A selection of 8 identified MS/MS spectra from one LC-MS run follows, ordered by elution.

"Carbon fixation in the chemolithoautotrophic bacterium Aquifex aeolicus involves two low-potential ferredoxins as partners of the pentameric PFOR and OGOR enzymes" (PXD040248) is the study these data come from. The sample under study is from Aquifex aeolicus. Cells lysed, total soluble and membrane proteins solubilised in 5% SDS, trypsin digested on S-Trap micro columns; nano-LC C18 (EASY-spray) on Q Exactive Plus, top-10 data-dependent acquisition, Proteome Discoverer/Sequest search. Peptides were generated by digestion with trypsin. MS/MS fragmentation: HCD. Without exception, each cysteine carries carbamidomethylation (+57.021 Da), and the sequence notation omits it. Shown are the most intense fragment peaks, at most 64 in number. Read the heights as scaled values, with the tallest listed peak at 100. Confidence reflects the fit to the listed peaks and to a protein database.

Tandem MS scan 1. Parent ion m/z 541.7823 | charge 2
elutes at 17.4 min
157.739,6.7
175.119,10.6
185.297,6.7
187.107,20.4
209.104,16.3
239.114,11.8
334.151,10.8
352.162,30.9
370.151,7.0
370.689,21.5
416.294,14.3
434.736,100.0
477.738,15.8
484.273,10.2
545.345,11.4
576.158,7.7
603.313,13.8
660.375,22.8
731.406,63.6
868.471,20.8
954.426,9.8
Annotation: 416.294 y3 +IRK, 545.345 y4 +E, 660.375 y5 +D, 731.406 y6 +A, 868.471 y7 +H, 434.736 y7²⁺, 484.273 y8²⁺ +V, 352.162 b3 +DVH, 334.151 b3-H2O, 187.107 a2, 209.104 HA internal
Possible sequences:
1) DVHADEIRK (prob. 99%)
Cleavages seen: 6 of 8; Precursor neutral mass: 1081.550 Da; Stretches of unproven order: I7-K9

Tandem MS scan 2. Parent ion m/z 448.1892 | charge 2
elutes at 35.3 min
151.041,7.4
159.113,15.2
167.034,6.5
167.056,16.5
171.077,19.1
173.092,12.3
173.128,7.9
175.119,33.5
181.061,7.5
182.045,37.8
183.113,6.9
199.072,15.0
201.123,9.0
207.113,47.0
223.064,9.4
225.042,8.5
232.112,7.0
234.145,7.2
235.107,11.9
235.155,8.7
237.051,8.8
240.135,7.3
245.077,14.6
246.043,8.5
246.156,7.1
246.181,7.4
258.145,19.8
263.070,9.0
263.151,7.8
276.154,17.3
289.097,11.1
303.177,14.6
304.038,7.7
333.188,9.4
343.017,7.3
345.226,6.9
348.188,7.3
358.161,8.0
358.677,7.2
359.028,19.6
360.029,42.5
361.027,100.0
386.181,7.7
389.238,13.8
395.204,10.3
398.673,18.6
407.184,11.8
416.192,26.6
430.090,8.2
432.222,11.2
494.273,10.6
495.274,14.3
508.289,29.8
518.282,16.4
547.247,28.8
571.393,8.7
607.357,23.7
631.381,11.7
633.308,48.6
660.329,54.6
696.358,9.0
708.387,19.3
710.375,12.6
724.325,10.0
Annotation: 276.154 y2 +EK, 389.238 y3 +L, 518.282 y4 +E, 633.308 y5 +D, 263.070 b2 +DM(+15.99), 258.145 y2-H2O, 199.072 b2-CH4SO, 416.192 precursor-CH4SO²⁺
Possible sequences:
1) DM(+15.99)DELEK (prob. 90%)
Cleavages seen: 4 of 6; Precursor neutral mass: 894.364 Da; Stretches of unproven order: D1-M2, E6-K7

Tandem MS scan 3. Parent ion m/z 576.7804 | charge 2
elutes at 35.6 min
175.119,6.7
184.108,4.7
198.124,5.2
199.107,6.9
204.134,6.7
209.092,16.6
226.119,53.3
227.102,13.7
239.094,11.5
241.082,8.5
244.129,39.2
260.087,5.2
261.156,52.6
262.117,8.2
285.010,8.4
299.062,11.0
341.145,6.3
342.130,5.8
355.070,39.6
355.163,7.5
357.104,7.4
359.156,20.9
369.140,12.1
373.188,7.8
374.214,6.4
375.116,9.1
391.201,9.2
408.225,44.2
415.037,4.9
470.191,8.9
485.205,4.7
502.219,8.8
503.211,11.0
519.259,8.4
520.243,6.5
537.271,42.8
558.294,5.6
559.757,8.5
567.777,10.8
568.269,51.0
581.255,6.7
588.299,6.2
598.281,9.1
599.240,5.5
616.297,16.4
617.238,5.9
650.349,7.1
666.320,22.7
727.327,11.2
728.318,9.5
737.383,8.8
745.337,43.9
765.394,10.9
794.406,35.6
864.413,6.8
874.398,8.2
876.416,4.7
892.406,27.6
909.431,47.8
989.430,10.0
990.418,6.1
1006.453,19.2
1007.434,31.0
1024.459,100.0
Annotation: 261.156 y2 +NK, 408.225 y3 +F, 537.271 y4 +E, 650.349 y5 +I, 737.383 y6 +S, 794.406 y7 +G, 909.431 y8 +D, 1024.459 y9 +D, 244.129 b2 +KD, 359.156 b3 +D, 503.211 b5 +GS, 616.297 b6 +I, 745.337 b7 +E, 892.406 b8 +F, 1006.453 b9 +N, 391.201 y3-NH3, 519.259 y4-H2O, 520.243 y4-NH3, 1007.434 y9-NH3, 226.119 b2-H2O, 227.102 b2-NH3, 341.145 b3-H2O, 342.130 b3-NH3, 485.205 b5-H2O, 598.281 b6-H2O, 727.327 b7-H2O, 874.398 b8-H2O, 989.430 b9-NH3, 588.299 a6, 864.413 a8, 567.777 precursor-H2O²⁺, 568.269 precursor-NH3²⁺, 260.087 DGS internal, 262.117 FN internal, 375.116 DDGS internal
Possible sequences:
1) KDDGSIEFNK (prob. 99%)
Cleavages seen: 9 of 9; Precursor neutral mass: 1151.546 Da; Stretches of unproven order: none

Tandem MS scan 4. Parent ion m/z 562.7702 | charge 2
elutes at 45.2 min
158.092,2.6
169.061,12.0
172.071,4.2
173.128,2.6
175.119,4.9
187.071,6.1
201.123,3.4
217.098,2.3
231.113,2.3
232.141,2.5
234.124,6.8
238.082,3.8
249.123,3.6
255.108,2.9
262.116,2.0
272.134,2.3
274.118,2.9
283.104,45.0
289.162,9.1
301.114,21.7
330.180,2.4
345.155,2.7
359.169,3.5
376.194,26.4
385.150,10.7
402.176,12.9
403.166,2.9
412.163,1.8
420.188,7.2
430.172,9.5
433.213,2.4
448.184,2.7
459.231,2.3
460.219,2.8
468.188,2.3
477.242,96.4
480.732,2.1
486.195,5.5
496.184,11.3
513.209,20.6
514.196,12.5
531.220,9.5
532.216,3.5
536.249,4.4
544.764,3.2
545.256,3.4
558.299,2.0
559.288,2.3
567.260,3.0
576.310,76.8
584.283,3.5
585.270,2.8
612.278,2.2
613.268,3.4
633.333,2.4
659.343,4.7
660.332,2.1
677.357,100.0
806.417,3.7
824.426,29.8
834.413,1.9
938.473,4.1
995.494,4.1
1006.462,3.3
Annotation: 175.119 y1 +R, 232.141 y2 +G, 289.162 y3 +G, 376.194 y4 +S, 477.242 y5 +T, 576.310 y6 +V, 677.357 y7 +T, 824.426 y8 +F, 938.473 y9 +N, 995.494 y10 +G, 187.071 b2 +EG, 301.114 b3 +N, 448.184 b4 +F, 158.092 y1-NH3, 272.134 y3-NH3, 359.169 y4-NH3, 459.231 y5-H2O, 460.219 y5-NH3, 558.299 y6-H2O, 559.288 y6-NH3, 659.343 y7-H2O, 660.332 y7-NH3, 330.180 y7-H2O²⁺, 806.417 y8-H2O, 169.061 b2-H2O, 283.104 b3-H2O, 430.172 b4-H2O, 531.220 b5-H2O, 420.188 a4, 172.071 GN internal, 173.128 TV-CO internal, 201.123 TV internal, 231.113 FT-H2O internal, 234.124 NF-CO internal, 249.123 FT internal, 262.116 NF internal
Possible sequences:
1) EGNFTVTSGGR (prob. 99%)
Cleavages seen: 10 of 10; Precursor neutral mass: 1123.526 Da; Stretches of unproven order: none

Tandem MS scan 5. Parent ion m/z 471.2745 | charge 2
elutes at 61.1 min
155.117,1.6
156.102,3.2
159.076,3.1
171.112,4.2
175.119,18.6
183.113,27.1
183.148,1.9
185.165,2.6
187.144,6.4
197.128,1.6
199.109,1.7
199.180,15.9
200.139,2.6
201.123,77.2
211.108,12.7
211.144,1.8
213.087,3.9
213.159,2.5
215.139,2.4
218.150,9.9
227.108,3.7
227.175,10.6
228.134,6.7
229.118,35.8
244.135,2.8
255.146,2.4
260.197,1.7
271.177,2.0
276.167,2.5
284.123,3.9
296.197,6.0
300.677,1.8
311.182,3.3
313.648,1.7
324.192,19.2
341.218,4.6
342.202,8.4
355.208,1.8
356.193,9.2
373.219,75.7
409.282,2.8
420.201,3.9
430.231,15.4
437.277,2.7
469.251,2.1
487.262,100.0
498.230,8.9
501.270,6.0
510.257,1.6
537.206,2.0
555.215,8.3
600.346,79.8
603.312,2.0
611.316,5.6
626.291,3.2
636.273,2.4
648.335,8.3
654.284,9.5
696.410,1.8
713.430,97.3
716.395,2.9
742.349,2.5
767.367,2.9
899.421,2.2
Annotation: 175.119 y1 +R, 276.167 y2 +T, 373.219 y3 +P, 487.262 y4 +N, 244.135 y4²⁺, 600.346 y5 +L, 300.677 y5²⁺, 713.430 y6 +L, 229.118 b2 +EV, 342.202 b3 +L, 355.208 y3-H2O, 356.193 y3-NH3, 469.251 y4-H2O, 696.410 y6-NH3, 211.108 b2-H2O, 324.192 b3-H2O, 437.277 b4-H2O, 201.123 a2, 171.112 PT-CO internal, 185.165 VL-CO internal, 199.109 PT internal, 199.180 LL-CO internal, 200.139 LN-CO internal, 213.159 VL internal, 227.175 LL internal, 228.134 LN internal, 341.218 LLN internal
Possible sequences:
1) EVLLNPTR (prob. 99%)
Cleavages seen: 6 of 7; Precursor neutral mass: 940.534 Da; Stretches of unproven order: E1-V2
Probable co-eluting peptide: GSHSGEVLFAPDAK (3+, m/z 472.24): 218.150 y2, 430.231 y4, 501.270 y5, 555.215 b6, 648.335 y6, 654.284 b7, 767.367 b8

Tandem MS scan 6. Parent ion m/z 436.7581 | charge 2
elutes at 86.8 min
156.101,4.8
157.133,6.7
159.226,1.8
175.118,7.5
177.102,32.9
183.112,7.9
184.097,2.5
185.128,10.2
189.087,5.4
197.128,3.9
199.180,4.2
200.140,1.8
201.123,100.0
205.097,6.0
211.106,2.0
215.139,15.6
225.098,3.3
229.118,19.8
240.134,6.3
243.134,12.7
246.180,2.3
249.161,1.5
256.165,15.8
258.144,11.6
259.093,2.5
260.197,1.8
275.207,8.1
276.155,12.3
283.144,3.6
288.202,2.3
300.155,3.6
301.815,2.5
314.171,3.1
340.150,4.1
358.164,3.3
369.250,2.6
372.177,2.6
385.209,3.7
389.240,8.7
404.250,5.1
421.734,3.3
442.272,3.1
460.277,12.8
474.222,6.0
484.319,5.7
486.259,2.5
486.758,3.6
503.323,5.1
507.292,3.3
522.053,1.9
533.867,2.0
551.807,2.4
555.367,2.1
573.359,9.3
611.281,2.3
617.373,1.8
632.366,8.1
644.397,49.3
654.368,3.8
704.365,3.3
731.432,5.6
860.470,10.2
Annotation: 276.155 y2 +EK, 389.240 y3 +L, 460.277 y4 +A, 573.359 y5 +L, 644.397 y6 +A, 229.118 b2 +DI, 300.155 b3 +A, 258.144 y2-H2O, 211.106 b2-H2O, 201.123 a2, 157.133 IA-CO internal, 185.128 IA internal, 215.139 LE-CO internal, 243.134 LE internal, 256.165 ALA internal, 314.171 ALE internal, 369.250 IALA internal
Possible sequences:
1) DIALALEK (prob. 99%)
Cleavages seen: 5 of 7; Precursor neutral mass: 871.502 Da; Stretches of unproven order: D1-I2, E7-K8
Probable co-eluting peptide: GFLEEVEVEKK (3+, m/z 436.23): 205.097 b2, 275.207 y2, 404.250 y3, 632.366 y5, 731.432 y6, 860.470 y7

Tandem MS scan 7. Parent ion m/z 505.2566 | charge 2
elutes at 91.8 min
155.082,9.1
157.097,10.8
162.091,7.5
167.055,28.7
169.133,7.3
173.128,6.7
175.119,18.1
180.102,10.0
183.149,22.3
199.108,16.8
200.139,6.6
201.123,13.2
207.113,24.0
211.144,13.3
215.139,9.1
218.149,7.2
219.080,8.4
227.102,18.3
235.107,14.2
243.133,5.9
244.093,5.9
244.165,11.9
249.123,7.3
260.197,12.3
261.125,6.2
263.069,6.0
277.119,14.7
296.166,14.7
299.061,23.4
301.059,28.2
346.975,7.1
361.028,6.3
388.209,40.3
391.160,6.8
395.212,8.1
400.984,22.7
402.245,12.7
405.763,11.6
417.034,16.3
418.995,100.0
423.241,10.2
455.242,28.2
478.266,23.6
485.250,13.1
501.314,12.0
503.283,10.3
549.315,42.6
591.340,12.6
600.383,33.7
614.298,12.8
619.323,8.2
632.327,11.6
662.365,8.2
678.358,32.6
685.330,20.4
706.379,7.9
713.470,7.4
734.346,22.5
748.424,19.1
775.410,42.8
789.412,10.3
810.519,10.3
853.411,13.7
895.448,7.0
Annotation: 218.149 y2 +AK, 478.266 y4 +PY, 591.340 y5 +L, 706.379 y6 +D, 853.411 y7 +M(+15.99), 157.097 b2 +GV, 200.139 y2-H2O, 201.123 y2-NH3, 789.412 y7-CH4SO
Possible sequences:
1) GVM(+15.99)DLPYAK (prob. 90%)
Cleavages seen: 5 of 8; Precursor neutral mass: 1008.499 Da; Stretches of unproven order: G1-V2, P6-Y7, A8-K9

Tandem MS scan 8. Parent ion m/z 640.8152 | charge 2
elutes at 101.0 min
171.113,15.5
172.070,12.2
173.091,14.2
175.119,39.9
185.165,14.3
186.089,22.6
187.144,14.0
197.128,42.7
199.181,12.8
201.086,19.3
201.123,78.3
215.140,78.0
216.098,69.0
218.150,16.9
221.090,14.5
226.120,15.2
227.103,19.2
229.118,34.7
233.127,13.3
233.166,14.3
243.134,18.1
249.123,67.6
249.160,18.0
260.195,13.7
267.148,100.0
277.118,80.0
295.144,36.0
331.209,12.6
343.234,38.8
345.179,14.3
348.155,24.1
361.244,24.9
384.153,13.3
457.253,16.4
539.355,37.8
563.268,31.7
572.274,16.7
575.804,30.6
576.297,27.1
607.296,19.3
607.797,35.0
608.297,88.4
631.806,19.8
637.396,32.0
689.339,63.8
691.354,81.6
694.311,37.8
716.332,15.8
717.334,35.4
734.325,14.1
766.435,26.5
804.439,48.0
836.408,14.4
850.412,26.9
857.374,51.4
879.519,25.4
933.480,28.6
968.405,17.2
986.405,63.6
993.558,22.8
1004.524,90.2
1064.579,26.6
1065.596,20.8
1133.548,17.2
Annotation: 175.119 y1 +R, 331.209 y3 +GV, 691.354 y6 +SCI, 804.439 y7 +I, 933.480 y8 +E, 1004.524 y9 +A, 277.118 b2 +FE, 348.155 b3 +A, 572.274 b5-H2O, 249.123 a2
Possible sequences:
1) FEAEISCIGVR (prob. 90%)
Cleavages seen: 6 of 10; Precursor neutral mass: 1279.616 Da; Stretches of unproven order: F1-E2, S6-I8, G9-V10